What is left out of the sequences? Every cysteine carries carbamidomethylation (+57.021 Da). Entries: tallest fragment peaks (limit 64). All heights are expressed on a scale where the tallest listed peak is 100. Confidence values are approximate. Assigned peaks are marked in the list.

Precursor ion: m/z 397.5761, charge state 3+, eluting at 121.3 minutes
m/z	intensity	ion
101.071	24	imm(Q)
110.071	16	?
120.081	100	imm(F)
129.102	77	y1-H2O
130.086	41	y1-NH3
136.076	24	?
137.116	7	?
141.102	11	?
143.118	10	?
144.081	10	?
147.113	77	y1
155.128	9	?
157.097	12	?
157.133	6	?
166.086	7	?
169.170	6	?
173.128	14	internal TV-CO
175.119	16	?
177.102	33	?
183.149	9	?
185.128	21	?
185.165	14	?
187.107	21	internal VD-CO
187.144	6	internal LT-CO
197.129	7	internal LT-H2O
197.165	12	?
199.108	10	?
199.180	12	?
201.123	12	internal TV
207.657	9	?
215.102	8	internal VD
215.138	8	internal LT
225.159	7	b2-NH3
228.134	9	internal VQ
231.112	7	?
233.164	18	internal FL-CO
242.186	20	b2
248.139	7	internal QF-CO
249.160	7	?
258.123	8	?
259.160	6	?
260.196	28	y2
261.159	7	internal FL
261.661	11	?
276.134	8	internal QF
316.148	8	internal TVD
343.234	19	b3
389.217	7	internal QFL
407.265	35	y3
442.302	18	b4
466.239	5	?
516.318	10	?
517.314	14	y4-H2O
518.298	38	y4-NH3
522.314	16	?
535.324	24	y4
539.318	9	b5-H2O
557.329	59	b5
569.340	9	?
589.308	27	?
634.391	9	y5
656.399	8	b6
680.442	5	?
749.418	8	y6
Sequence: KLTVDVQFLK, probability 99%
Modifications: none | Elemental formula: C56H95N13O15 | Calculated mass: 1189.7071 Da | Share of listed intensity explained: 67% | Bonds covered: 8 of 9 | From protein: N-acylethanolamine-hydrolyzing acid amidase (NAAA, Q02083) | Protein positions: 154-163 | Organism: Homo sapiens | Measured neutral mass: 1189.706 Da | Stretches of unproven order: K1-L2

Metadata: Sample organism: Homo sapiens. The study characterizes the proteome of gland-confined prostate tumors and adjacent non-malignant prostate tissue from formalin-fixed paraffin-embedded radical prostatectomy specimens. Tissue lysates were quantified against a Super-SILAC spike-in standard and fractionated by strong anion exchange; this part holds fractions from four specimens. Sample conditions: material: prostate tissue (FFPE); method: Super-SILAC spike-in, Q Exactive; extract: whole cell protein extract, FASP, SAX fractionated. Protease used: trypsin. Fragmentation: HCD.